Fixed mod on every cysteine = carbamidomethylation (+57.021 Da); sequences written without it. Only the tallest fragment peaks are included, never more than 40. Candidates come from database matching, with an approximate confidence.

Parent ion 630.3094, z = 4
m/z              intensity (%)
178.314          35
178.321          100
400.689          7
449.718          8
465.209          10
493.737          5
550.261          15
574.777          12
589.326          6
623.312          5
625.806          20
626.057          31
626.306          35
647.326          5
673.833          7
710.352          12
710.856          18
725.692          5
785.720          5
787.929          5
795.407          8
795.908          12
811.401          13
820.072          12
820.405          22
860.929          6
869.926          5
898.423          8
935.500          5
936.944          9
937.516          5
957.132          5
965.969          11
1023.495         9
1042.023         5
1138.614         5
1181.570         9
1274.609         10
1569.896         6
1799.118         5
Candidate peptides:
  DWRNDIEGLGTLFSNHIPDYR (confidence 99%)
Modifications: none; Mass error: +1.9 ppm; Matched intensity: 51%; Backbone bonds with an ion: 11 of 20; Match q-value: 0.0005
Fragment matches: {"b6++": 400.689, "z7++": 449.718, "b7++": 465.209, "y4+": 550.261, "y9++": 574.777, "z10++": 623.312, "precursor-H2O++++": 625.806, "precursor-NH3++++": 626.057, "precursor-NH3++++ isotope": 626.306, "z5+": 647.326, "z11++": 673.833, "y12++": 710.352, "y12++ isotope": 710.856, "y14++": 795.407, "y14++ isotope": 795.908, "c14++": 811.401, "z7+": 898.423, "c16++": 936.944, "z17++": 965.969, "c18++": 1042.023, "c11+": 1274.609}

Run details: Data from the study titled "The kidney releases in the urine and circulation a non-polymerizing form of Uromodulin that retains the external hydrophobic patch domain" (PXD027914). The protein sample was treated with trypsin for digestion. Precursors were fragmented using EThcD.